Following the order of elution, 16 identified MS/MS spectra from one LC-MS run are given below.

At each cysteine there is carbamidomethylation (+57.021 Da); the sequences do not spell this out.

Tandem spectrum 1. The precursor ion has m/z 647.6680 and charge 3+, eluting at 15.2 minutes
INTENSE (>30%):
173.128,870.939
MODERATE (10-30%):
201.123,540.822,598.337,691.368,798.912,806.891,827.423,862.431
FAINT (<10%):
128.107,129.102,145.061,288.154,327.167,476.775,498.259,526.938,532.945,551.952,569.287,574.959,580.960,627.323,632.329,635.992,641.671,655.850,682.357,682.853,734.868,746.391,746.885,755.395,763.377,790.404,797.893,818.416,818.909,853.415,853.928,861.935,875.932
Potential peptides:
  SLSGSQADDHIARRTAQK - 0.90
Mass error: -0.1 ppm
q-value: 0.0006
Order not shown by the fragments: S1-L2, H10-K18
Ion assignments:
540.82  y9^2
598.34  y10^2
655.85  y11^2
691.37  y12^2
755.40  y13^2
798.91  y14^2
827.42  y15^2
551.95  y15^3
870.94  y16^2
580.96  y16^3
201.12  b2
288.15  b3
129.10  y1-18
682.36  y12-18^2
682.85  y12-17^2
746.39  y13-18^2
746.89  y13-17^2
790.40  y14-17^2
818.42  y15-18^2
818.91  y15-17^2
861.94  y16-18^2
862.43  y16-17^2
327.17  b4-18
173.13  a2
145.06  internal SG

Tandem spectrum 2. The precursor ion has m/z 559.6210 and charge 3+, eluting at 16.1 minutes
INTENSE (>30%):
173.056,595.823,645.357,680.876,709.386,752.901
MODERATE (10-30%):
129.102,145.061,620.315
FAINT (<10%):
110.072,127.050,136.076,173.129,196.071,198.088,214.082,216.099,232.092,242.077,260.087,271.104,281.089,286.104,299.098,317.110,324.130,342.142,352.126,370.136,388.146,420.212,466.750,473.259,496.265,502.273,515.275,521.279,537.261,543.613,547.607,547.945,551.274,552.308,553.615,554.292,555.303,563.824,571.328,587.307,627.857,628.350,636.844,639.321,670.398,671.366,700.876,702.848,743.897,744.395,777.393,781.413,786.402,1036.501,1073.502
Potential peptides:
  N[+0.9840]GSGAVSARQKPRANY - 0.99
Mass error: +1.3 ppm
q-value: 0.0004
Order not shown by the fragments: A8-K11, P12-Y16
Ion assignments:
620.32  y5
552.31  y9^2
595.82  y10^2
645.36  y11^2
680.88  y12^2
709.39  y13^2
473.26  y13^3
752.90  y14^2
502.27  y14^3
781.41  y15^2
521.28  y15^3
173.06  b2
260.09  b3
317.11  b4
388.15  b5
587.31  y10-17^2
636.84  y11-17^2
700.88  y13-17^2
743.90  y14-18^2
744.40  y14-17^2
242.08  b3-18
299.10  b4-18
370.14  b5-18
145.06  a2
232.09  a3
553.62  parent-18^3
198.09  internal SGA-18
216.10  internal SGA
136.08  imm. Y

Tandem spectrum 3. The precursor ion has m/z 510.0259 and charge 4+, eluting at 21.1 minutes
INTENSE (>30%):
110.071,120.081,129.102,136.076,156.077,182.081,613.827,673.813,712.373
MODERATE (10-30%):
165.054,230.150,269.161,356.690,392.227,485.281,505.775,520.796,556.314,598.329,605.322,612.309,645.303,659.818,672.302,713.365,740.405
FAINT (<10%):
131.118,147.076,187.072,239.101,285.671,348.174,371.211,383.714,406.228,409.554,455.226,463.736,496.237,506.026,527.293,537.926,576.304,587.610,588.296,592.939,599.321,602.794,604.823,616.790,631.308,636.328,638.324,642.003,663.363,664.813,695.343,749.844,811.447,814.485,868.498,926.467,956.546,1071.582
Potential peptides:
  LQREANVDAATKKGNTALH - 0.99
Mass error: -0.9 ppm
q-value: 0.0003
Order not shown by the fragments: R3-E4, G14-A17
Ion assignments:
156.08  y1
269.16  y2
612.31  y6
740.41  y7
868.50  y8
485.28  y9^2
520.80  y10^2
556.31  y11^2
371.21  y11^3
613.83  y12^2
409.55  y12^3
663.36  y13^2
599.32  y17^3
642.00  y18^3
527.29  b4
598.33  b5
712.37  b6
356.69  b6^2
811.45  b7
406.23  b7^2
926.47  b8
463.74  b8^2
604.82  y12-18^2
695.34  b6-17
348.17  b6-17^2
455.23  b8-17^2
505.78  parent-17^4
187.07  internal DA
230.15  internal TK
110.07  imm. H
506.03  parent-17^4 M+1

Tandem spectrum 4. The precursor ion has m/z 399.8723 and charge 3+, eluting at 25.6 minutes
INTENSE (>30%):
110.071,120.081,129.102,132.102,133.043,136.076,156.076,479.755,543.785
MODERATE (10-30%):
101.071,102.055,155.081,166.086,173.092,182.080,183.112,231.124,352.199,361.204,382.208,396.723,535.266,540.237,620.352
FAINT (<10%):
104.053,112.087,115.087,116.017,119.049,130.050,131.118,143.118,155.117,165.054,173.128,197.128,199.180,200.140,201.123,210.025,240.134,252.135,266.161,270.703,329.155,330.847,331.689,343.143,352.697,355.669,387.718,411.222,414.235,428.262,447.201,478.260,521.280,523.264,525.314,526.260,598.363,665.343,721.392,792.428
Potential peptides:
  KHPSAVTACNL - 0.99
Mass error: -1.8 ppm
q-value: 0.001
Order not shown by the fragments: P3-A5, C9-N10
Ion assignments:
132.10  y1
535.27  y10^2
266.16  b2
521.28  b5
620.35  b6
721.39  b7
361.20  b7^2
792.43  b8
396.72  b8^2
526.26  y10-18^2
352.20  b7-18^2
387.72  b8-18^2
110.07  imm. H
133.04  imm. C(cam)

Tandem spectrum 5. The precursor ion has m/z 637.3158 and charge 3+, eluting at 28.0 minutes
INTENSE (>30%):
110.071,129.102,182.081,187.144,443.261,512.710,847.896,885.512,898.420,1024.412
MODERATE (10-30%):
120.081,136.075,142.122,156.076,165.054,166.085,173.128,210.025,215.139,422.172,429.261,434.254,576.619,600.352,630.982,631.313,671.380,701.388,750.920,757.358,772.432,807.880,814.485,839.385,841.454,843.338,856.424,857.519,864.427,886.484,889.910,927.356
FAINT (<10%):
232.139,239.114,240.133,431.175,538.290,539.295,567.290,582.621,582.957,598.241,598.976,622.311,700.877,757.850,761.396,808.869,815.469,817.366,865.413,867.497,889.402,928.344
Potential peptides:
  ITSIRDKAPGQRECDY at M+1 - 0.90
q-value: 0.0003
Order not shown by the fragments: S3-A8, G10-D15
Ion assignments:
182.08  y1
927.36  y7
1024.41  y8
512.71  y8^2
847.90  y14^2
898.42  y15^2
215.14  b2
885.51  b8
443.26  b8^2
864.43  b15^2
839.39  y14-17^2
889.91  y15-17^2
867.50  b8-18
434.25  b8-18^2
187.14  a2
857.52  a8
136.08  imm. Y

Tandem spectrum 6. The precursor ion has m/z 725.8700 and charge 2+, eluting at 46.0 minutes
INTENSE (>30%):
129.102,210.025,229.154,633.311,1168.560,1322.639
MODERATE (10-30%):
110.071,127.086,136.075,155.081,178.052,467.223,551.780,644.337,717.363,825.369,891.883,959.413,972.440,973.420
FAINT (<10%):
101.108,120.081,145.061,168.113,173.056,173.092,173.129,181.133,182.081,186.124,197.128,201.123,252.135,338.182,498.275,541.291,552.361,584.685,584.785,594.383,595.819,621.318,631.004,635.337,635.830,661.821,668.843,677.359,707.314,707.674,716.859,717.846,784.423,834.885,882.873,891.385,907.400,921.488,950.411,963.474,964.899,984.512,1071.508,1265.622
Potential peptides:
  KGPPVFTQEERY - 0.99
Mass error: +0.2 ppm
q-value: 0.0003
Order not shown by the fragments: T7-E9
Ion assignments:
182.08  y1
338.18  y2
467.22  y3
825.37  y6
972.44  y7
1071.51  y8
1168.56  y9
584.79  y9^2
1265.62  y10
633.31  y10^2
1322.64  y11
661.82  y11^2
186.12  b2
984.51  b9
635.34  b11^2
168.11  b2-18
101.11  a1
716.86  parent-18^2
717.36  parent-17^2
127.09  internal GP-28
155.08  internal GP
197.13  internal PV
252.14  internal GPP
120.08  imm. F
136.08  imm. Y

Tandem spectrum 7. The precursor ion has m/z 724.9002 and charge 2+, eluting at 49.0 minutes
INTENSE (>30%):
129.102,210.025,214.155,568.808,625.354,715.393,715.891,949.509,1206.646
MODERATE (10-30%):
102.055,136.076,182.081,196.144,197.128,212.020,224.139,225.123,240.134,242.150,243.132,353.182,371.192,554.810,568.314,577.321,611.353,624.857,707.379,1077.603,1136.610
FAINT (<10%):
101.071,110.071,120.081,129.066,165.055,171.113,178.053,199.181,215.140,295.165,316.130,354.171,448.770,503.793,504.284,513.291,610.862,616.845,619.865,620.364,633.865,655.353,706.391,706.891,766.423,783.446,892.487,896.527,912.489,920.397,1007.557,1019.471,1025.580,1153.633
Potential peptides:
  QLEKGARLQEIY at M+1 - 0.98
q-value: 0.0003
Order not shown by the fragments: Q1-L2, A6-R7, Q9-E10
Ion assignments:
182.08  y1
295.17  y2
892.49  y7
949.51  y8
1077.60  y9
1206.65  y10
242.15  b2
371.19  b3
783.45  b7
896.53  b8
448.77  b8^2
1153.63  b10
577.32  b10^2
633.87  b11^2
224.14  b2-18
225.12  b2-17
353.18  b3-18
766.42  b7-17
1007.56  b9-17
503.79  b9-18^2
504.28  b9-17^2
1136.61  b10-17
568.31  b10-18^2
568.81  b10-17^2
624.86  b11-18^2
625.35  b11-17^2
101.07  a1
214.16  a2
715.39  parent-18^2
715.89  parent-17^2
129.07  internal GA
215.14  internal LE-28
243.13  internal LE
102.06  imm. E
136.08  imm. Y

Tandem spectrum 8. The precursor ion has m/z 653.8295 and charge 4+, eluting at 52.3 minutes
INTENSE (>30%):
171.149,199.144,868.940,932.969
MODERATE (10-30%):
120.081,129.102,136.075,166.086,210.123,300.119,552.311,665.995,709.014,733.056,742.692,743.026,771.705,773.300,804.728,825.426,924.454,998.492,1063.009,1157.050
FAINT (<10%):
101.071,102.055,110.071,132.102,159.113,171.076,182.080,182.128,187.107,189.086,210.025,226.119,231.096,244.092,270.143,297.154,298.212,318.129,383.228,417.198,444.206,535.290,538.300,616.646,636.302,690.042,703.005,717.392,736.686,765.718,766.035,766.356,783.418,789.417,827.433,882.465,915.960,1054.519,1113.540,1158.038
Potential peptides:
  VVVSTEMQSSESKDTSLETRRQL at M+2 - 0.99
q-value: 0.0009
Order not shown by the fragments: S10-E11, S12-D14, T15-Q22
Ion assignments:
132.10  y1
552.31  y9^2
717.39  y12^2
825.43  y14^2
868.94  y15^2
932.97  y16^2
998.49  y17^2
666.00  y17^3
1063.01  y18^2
709.01  y18^3
1113.54  y19^2
742.69  y19^3
1157.05  y20^2
771.71  y20^3
804.73  y21^3
199.14  b2
298.21  b3
924.45  y16-17^2
171.15  a2
159.11  internal VS-28
171.08  internal ST-18
187.11  internal VS
189.09  internal ST
231.10  internal TE
300.12  internal STE-18
318.13  internal STE
417.20  internal VSTE
101.07  imm. Q
102.06  imm. E
743.03  y19^3 M+1

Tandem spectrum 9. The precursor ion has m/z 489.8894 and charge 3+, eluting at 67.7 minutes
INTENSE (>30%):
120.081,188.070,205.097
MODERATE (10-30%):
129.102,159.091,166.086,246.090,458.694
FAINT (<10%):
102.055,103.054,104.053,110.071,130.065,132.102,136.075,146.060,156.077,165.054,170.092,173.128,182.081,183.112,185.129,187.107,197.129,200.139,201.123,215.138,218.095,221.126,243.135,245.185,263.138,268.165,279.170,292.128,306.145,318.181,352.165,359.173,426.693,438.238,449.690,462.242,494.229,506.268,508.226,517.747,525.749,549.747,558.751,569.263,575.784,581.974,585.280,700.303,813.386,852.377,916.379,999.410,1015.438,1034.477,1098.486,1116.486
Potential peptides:
  KAHTM[+15.9949]TDDVTFW - 0.98
Mass error: -2.5 ppm
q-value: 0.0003
Order not shown by the fragments: K1-A2, H3-M5, T6-D8
Ion assignments:
205.10  y1
352.17  y2
200.14  b2
585.28  b5
916.38  b8
458.69  b8^2
1015.44  b9
508.23  b9^2
1116.49  b10
558.75  b10^2
183.11  b2-17
852.38  b8-64
449.69  b8-18^2
1098.49  b10-18
549.75  b10-18^2
173.13  internal VT-28
201.12  internal VT
104.05  imm. M
110.07  imm. H
120.08  imm. F
159.09  imm. W

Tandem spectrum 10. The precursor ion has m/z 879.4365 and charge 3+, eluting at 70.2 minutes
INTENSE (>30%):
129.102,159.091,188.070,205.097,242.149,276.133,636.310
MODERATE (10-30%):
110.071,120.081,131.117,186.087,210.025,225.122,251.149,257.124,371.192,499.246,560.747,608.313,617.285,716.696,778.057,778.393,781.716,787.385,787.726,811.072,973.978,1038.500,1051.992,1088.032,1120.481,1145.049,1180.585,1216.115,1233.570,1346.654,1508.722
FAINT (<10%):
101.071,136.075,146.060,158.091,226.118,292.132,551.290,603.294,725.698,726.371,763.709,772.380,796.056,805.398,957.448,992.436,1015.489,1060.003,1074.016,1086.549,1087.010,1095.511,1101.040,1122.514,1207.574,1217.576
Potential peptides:
  IQEQHPEEELIKTKQDEVNAAW at M+1 - 0.99
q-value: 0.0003
Order not shown by the fragments: I1-Q2, P6-E9, K12-D16
Ion assignments:
205.10  y1
276.13  y2
242.15  b2
371.19  b3
499.25  b4
636.31  b5
1120.48  b9
560.75  b9^2
1233.57  b10
617.29  b10^2
1346.65  b11
973.98  b16^2
1038.50  b17^2
1088.03  b18^2
1145.05  b19^2
1180.59  b20^2
1216.12  b21^2
225.12  b2-17
1207.57  b21-17^2
608.31  a5
158.09  internal NA-28
186.09  internal NA
257.12  internal NAA
101.07  imm. Q
110.07  imm. H
159.09  imm. W

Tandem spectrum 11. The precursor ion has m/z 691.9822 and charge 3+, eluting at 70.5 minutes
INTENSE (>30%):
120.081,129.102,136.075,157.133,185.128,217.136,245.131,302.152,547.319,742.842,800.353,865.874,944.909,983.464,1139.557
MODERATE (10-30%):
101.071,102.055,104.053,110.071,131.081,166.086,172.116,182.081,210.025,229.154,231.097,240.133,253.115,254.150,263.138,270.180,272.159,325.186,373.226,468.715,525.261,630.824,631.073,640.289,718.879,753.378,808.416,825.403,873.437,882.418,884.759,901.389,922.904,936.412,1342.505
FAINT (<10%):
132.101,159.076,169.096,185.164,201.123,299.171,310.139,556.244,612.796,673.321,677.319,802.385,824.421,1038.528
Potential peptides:
  ALSAMDMEQRDYDSRTAL at M+1 - 0.99
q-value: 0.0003
Order not shown by the fragments: A1-L2, Q9-D11, Y12-D13, S14-A17
Ion assignments:
132.10  y1
547.32  y5
825.40  y7
612.80  y10^2
677.32  y11^2
742.84  y12^2
800.35  y13^2
865.87  y14^2
901.39  y15^2
944.91  y16^2
185.13  b2
272.16  b3
254.15  b3-18
325.19  b4-18
157.13  a2
101.07  imm. Q
102.06  imm. E
104.05  imm. M
136.08  imm. Y

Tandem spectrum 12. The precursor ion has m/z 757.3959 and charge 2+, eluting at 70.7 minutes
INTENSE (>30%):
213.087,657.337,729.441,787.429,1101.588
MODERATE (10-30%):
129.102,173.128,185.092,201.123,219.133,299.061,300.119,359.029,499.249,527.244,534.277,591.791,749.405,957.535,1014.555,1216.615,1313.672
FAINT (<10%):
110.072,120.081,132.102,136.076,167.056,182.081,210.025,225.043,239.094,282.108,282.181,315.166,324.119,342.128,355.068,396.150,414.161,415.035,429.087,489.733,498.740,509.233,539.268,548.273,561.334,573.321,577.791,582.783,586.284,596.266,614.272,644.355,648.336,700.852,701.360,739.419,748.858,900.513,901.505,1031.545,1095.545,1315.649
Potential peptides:
  ISPDSGGLPERSVSL - 0.99
Mass error: -0.8 ppm
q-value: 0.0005
Order not shown by the fragments: P9-E10, R11-V13
Ion assignments:
132.10  y1
219.13  y2
561.33  y5
787.43  y7
900.51  y8
957.54  y9
1014.56  y10
1101.59  y11
1216.62  y12
1313.67  y13
657.34  y13^2
700.85  y14^2
201.12  b2
614.27  b7
648.34  b13^2
596.27  b7-18
173.13  a2
586.28  a7
185.09  internal SP
213.09  internal PD
282.11  internal SPD-18
300.12  internal SPD
315.17  internal SGGL
414.16  internal PDSGG
527.24  internal PDSGGL
701.36  y14^2 M+1

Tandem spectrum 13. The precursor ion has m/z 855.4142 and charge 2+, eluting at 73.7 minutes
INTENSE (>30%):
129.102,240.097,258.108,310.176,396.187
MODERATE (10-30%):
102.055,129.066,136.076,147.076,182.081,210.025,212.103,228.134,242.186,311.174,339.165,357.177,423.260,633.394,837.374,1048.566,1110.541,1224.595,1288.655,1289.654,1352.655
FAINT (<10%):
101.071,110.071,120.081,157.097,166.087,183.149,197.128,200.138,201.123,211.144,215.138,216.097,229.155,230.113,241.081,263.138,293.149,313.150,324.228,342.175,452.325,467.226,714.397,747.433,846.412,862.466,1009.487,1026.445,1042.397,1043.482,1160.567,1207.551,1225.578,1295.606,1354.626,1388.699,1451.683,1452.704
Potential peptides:
  EQVGANTM[+15.9949]DNPLLKY at M+1 - 0.99
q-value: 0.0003
Order not shown by the fragments: E1-Q2, P11-L12
Ion assignments:
182.08  y1
310.18  y2
423.26  y3
633.39  y5
747.43  y6
862.47  y7
1009.49  y8
1110.54  y9
1224.60  y10
1295.61  y11
1352.66  y12
258.11  b2
357.18  b3
293.15  y2-17
1207.55  y10-17
1288.66  y12-64
240.10  b2-18
241.08  b2-17
339.17  b3-18
396.19  b4-18
467.23  b5-18
102.06  a1
230.11  a2
846.41  parent-17^2
129.07  internal GA
129.10  internal VG-28
157.10  internal VG
183.15  internal PL-28
200.14  internal QV-28
211.14  internal PL
212.10  internal NP
216.10  internal NT
228.13  internal QV
242.19  internal LK
324.23  internal PLL
342.18  internal VGAN
452.33  internal PLLK
101.07  imm. Q
136.08  imm. Y
1289.65  y12-64 M+1

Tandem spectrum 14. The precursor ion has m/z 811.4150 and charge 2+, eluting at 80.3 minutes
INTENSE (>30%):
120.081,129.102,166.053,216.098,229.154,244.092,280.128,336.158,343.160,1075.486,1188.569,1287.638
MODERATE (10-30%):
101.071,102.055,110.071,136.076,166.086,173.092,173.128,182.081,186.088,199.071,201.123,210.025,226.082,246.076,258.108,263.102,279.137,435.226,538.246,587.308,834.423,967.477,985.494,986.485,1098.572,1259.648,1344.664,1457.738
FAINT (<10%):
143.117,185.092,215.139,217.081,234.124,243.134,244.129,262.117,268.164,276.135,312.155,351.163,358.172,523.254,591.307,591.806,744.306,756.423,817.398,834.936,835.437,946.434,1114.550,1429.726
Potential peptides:
  NEVDGQTKLITAANF at M+1 - 0.99
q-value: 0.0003
Order not shown by the fragments: N1-E2, D4-L9, T11-A12
Ion assignments:
166.09  y1
280.13  y2
351.16  y3
523.25  y5
244.09  b2
343.16  b3
985.49  b9
1098.57  b10
262.12  y2-18
263.10  y2-17
226.08  b2-18
967.48  b9-18
591.31  b11-18^2
591.81  b11-17^2
216.10  a2
244.13  internal TAA
358.17  internal TAAN
101.07  imm. Q
102.06  imm. E
120.08  imm. F

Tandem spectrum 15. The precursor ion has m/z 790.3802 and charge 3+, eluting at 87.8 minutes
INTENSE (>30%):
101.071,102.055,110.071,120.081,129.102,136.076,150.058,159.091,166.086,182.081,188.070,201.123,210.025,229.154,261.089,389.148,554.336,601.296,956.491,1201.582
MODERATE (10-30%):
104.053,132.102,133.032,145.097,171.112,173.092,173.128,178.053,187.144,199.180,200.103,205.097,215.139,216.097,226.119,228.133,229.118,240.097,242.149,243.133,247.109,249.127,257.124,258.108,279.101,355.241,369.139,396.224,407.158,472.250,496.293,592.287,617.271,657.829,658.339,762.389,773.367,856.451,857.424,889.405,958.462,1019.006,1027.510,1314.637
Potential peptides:
  RVVAQSTNSEEIIEGEYNTVM - 0.90
Mass error: -1.2 ppm
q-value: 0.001
Order not shown by the fragments: R1-V3, A4-Q5, S6-N8, I13-T19
Ion assignments:
150.06  y1
249.13  y2
355.24  b3
554.34  b5
856.45  b8
472.25  b9^2
1201.58  b11
601.30  b11^2
657.83  b12^2
120.08  b2-17^2
592.29  b11-18^2
101.07  imm. Q
102.06  imm. E
104.05  imm. M
136.08  imm. Y

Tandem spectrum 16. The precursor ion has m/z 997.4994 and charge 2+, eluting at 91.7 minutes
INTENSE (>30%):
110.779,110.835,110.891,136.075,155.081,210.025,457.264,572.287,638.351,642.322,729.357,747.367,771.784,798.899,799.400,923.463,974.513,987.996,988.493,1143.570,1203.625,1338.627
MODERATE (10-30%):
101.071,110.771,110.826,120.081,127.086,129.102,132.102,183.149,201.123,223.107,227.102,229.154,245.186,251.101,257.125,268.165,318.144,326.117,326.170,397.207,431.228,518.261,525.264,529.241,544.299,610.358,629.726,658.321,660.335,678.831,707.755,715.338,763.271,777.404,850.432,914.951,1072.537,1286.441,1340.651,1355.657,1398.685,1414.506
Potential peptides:
  GPIEQLPDYNRIRSGMF at M+1 - 0.90
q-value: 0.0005
Order not shown by the fragments: G1-P2, P7-D8, Y9-R11, I12-F17
Ion assignments:
1143.57  y9
572.29  y9^2
1355.66  y11
798.90  y13^2
155.08  b2
268.17  b3
397.21  b4
525.26  b5
638.35  b6
850.43  b8
642.32  b11^2
1338.63  y11-17
127.09  a2
610.36  a6
988.00  parent-18^2
988.49  parent-17^2
326.17  internal LPD
101.07  imm. Q
120.08  imm. F
136.08  imm. Y
799.40  y13^2 M+1

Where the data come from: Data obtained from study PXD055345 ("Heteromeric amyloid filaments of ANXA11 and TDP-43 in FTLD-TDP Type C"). Species: Homo sapiens. Sarkosyl-insoluble filaments were extracted from cortex of individuals with FTLD-TDP Type C and analysed by chymotryptic peptide mass spectrometry. The aim was to identify the proteins that make up the filaments, including ANXA11 together with TDP-43. Runs are STAGE-tip peptide fractions from two individuals. Conditions of this sample: material: prefrontal cortex, sarkosyl-insoluble filament extract; clinical group: FTLD-TDP type C; extract: sarkosyl-insoluble, chymotrypsin digest; fraction: 2. Digest: chymotrypsin. Acquisition details: instrument Q Exactive Plus, fragmentation HCD.